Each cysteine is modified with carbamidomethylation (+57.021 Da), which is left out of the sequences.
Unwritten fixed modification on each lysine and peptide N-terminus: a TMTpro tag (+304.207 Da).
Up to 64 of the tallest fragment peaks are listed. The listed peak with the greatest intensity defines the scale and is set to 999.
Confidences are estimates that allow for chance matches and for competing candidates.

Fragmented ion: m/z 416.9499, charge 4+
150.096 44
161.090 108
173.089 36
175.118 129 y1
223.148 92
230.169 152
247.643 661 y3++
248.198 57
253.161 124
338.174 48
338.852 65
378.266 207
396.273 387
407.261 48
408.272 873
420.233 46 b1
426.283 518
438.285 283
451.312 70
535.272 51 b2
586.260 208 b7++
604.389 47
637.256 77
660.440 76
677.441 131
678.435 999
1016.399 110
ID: DDYSRDDYRR 0.90
Explained intensity: 19%
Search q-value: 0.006
Residues the ladder does not order: Y3-D7, Y8-R9

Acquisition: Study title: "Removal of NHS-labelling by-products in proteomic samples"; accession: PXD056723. Species in the dataset: Homo sapiens and Bos taurus. Proteins were subjected to digestion with trypsin. Which instrument and fragmentation? Orbitrap Ascend and HCD.